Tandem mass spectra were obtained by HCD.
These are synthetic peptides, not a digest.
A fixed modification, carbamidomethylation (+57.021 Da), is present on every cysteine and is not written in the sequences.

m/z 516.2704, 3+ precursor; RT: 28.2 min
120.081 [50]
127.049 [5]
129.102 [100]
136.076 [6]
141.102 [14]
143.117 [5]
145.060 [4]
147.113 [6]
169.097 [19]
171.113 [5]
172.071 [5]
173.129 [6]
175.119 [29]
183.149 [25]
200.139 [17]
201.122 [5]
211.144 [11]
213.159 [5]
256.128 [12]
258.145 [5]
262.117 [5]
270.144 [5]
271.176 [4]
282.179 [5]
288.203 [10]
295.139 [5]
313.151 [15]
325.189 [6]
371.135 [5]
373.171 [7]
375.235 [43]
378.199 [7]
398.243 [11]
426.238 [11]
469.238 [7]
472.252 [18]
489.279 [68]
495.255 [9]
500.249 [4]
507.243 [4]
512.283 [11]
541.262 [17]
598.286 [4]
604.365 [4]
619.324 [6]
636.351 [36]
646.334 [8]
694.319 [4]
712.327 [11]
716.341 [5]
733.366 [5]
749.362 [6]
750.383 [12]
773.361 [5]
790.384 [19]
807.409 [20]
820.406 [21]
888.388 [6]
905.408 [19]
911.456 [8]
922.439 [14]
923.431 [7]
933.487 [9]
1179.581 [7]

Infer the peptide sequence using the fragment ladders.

The precursor m/z of 516.2704 at charge 3+ translates to a neutral mass of 1545.789 Da.

y series read C-terminus first; origin at water plus a proton (19.018):
y1 175.119: +156.101 = R
y2 288.203: +113.084 = L/I
y3 375.235: +87.032 = S
y4 489.279: +114.044 = N
y5 636.351: +147.072 = F
y6 750.383: +114.032 = N
y7 807.409: +57.026 = G
y8 922.439: +115.030 = D
y? 1179.581: +257.142 = perhaps E + K, or R + T (order unknown)
Beyond the last y ion, up to the whole peptide (MH+): 367.22 = an unassigned stretch

b ions read from the N-terminal end; the starting point is a proton (1.007):
b2 200.139: +199.132 = perhaps A + K (order unknown)
b? 512.283: +312.144 = an unassigned stretch
b? 911.456: +399.173 = an unassigned stretch

From b 200.139, y 1179.581 and the neutral mass: 168.08 = perhaps A + P (order unknown)
From b 512.283, y 1179.581 and the neutral mass: 144.06 = perhaps G + S (order unknown)
From b 512.283, y 922.439 and the neutral mass: 113.08 = L/I

That gives <199.132><168.08><144.06>LDGNFNSLR; these steps do not settle the rest. Each L may be isoleucine.

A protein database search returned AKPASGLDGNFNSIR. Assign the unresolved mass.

AK accounts for the 199.132 gap (calc. 199.132).
PA accounts for the 168.08 gap (calc. 168.090).
SG accounts for the 144.06 gap (calc. 144.053).
Whole peptide: calculated 1545.790 Da, measured 1545.789.

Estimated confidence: 0.95
Fragment ions:
175.119 → y_1
288.203 → y_2
375.235 → y_3
489.279 → y_4
636.351 → y_5
750.383 → y_6
807.409 → y_7
922.439 → y_8
1179.581 → y_11
200.139 → b_2
512.283 → b_6
911.456 → b_10
271.176 → y_2-NH3
472.252 → y_4-NH3
619.324 → y_5-NH3
733.366 → y_6-NH3
790.384 → y_7-NH3
905.408 → y_8-NH3
495.255 → b_6-NH3
127.049 → internal SG-H2O
141.102 → internal PA-CO
143.117 → internal GL-CO
145.060 → internal SG
169.097 → internal PA
171.113 → internal GL
172.071 → internal GN
173.129 → internal SI-CO
201.122 → internal SI
256.128 → internal PAS
258.145 → internal SGL
262.117 → internal NF
313.151 → internal PASG
373.171 → internal SGLD
426.238 → internal PASGL
541.262 → internal PASGLD
120.081 → imm(F)